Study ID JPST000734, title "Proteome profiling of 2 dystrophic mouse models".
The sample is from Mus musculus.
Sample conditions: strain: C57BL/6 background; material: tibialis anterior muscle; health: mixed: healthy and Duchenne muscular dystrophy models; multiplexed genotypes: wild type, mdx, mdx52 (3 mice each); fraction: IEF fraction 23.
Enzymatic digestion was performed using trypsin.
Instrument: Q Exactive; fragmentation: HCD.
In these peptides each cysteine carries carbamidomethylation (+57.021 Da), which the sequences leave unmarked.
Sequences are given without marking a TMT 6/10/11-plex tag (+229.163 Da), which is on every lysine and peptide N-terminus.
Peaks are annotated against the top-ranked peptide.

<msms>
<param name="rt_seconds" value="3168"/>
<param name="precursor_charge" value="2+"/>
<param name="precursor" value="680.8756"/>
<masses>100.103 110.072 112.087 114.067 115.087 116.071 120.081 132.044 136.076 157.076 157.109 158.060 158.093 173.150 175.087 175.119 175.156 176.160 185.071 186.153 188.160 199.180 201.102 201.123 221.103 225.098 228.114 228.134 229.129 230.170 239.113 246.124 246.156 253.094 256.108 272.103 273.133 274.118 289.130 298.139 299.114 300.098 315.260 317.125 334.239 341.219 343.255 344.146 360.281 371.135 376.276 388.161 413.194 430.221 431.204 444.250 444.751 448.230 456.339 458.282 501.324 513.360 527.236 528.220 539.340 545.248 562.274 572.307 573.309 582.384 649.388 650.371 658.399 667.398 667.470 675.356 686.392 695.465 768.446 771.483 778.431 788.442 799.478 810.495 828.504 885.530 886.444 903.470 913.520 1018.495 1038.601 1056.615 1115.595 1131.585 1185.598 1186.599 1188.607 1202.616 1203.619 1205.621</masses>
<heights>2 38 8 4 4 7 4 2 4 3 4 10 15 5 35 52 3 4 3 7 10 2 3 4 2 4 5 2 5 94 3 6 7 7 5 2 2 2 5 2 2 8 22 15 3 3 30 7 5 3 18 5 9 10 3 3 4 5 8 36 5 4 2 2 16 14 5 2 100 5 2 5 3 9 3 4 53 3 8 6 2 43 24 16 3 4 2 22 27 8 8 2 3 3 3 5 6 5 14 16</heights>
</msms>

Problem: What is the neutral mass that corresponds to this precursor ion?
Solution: (m/z − 1.00728) × 2 = 1359.737 Da.

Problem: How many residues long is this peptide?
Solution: It contains 9 residues.

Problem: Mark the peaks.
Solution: 112.087: Imm-R-NH3; 157.109: y1-H2O; 158.093: y1-NH3; 175.119: y1; 228.134: internal IN; 229.129: y2-NH3; 230.170: intact tag; 246.124: internal W(+15.99)A-CO; 246.156: y2; 274.118: internal W(+15.99)A; 289.130: internal NW(+15.99)-CO; 315.260: a1; 317.125: internal NW(+15.99); 341.219: internal LIN; 343.255: b1; 344.146: internal DDL; 388.161: internal NW(+15.99)A; 430.221: y3-H2O; 431.204: y3-NH3; 448.230: y3; 458.282: b2; 545.248: y4-NH3; 562.274: y4; 573.309: b3; 658.399: a4; 675.356: y5; 686.392: b4; 771.483: a5; 788.442: y6; 799.478: b5; 885.530: a6; 886.444: y7-NH3; 903.470: y7; 913.520: b6; 1018.495: y8; 1115.595: b7

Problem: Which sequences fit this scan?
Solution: LDDLINW(+15.99)AR
Assignment confidence: 90%

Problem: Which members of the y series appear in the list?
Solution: y1, y2, y3, y4, y5, y6, y7 and y8.

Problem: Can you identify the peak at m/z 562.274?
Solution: For m/z 562.274, the assignment is y4: the last 4 residues (NWAR), charge 1+.

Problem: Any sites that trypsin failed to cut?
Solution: Zero.